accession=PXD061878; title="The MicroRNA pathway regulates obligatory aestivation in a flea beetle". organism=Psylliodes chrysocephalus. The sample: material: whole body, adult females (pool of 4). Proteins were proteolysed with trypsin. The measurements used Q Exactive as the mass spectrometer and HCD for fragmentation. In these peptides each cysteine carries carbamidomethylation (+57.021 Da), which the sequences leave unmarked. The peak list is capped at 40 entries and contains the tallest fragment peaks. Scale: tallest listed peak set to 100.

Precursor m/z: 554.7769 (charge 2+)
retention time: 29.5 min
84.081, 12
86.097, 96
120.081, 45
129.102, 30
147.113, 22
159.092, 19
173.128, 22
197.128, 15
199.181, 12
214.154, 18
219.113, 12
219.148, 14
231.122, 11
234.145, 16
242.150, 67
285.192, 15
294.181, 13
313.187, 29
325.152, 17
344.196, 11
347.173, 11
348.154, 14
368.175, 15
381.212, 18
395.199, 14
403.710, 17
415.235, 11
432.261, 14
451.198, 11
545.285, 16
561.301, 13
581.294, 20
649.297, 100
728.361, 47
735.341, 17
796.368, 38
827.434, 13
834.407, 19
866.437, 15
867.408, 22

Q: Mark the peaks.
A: 147.113 -> y1; 234.145 -> y2; 451.198 -> y4; 649.297 -> y6; 325.152 -> y6^2; 796.368 -> y7; 867.408 -> y8; 242.150 -> b3; 313.187 -> b4; 129.102 -> y1-H2O; 214.154 -> a3; 285.192 -> a4; 219.113 -> AF internal; 84.081 -> immonium K-NH3; 86.097 -> immonium L/I; 120.081 -> immonium F

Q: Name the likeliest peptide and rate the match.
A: AGLAFPTGCSK
Estimated confidence: confident, 99%

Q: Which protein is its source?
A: Methionine aminopeptidase 2 (PSYICH_LOCUS2544, A0A9P0G9B6), residues 204 to 214.

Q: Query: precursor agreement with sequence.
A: A theoretical m/z of 554.7764 puts the error at +0.9 ppm.

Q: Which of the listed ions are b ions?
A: b3 and b4.

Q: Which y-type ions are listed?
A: y1, y2, y4, y6, y7 and y8.